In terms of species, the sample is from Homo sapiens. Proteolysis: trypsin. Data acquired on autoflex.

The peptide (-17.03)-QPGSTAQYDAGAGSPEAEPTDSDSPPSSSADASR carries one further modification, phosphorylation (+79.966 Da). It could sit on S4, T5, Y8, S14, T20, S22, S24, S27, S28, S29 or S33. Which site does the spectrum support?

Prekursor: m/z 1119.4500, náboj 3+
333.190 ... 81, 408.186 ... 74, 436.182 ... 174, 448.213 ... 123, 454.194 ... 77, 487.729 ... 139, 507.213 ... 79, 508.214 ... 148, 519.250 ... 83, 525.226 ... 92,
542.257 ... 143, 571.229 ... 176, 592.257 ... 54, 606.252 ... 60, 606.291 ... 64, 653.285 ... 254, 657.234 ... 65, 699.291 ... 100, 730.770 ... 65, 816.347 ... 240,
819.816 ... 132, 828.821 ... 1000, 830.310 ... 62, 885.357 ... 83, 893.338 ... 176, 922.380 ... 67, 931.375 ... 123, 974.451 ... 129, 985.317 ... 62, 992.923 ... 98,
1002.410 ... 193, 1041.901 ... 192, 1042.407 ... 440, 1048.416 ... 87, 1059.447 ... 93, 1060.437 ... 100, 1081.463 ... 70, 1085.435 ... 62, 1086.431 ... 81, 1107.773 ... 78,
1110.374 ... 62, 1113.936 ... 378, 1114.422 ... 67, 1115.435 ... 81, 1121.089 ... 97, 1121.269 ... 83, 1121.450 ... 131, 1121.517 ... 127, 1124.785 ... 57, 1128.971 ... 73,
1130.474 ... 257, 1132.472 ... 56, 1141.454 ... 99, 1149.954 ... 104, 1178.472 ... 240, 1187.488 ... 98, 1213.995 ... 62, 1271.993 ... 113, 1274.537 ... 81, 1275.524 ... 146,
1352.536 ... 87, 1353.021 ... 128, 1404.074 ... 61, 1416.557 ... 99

A fit to y11++ at 571.229 and y11 at 1141.454 is obtained with S24 and not with S22. y10++ at 487.729 and y10 at 974.451 will fit S24 but will not fit S27. Checked against y11++ at 571.229 and y11 at 1141.454: S24 fits, no fit for T20. Site: S24. Peptide: (-17.03)-QPGSTAQYDAGAGSPEAEPTDSDS(+79.97)PPSSSADASR.

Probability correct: 0.98
Interpreted peaks:
333.190 → y3
448.213 → y4
519.250 → y5
606.291 → y6
974.451 → y10
487.729 → y10++
1141.454 → y11
571.229 → y11++
828.821 → y16++
893.338 → y17++
1041.901 → y20++
1085.435 → y21++
1113.936 → y22++
1352.536 → y27++
1416.557 → y28++
454.194 → b5
525.226 → b6
653.285 → b7
816.347 → b8
931.375 → b9
1002.410 → b10
1059.447 → b11
1130.474 → b12
1187.488 → b13
1274.537 → b14
819.816 → y16-H2O++
992.923 → y20-H3PO4++
1128.971 → y24-H3PO4++
436.182 → b5-H2O
507.213 → b6-H2O
1042.407 → b11-NH3
542.257 → int PGSTAQ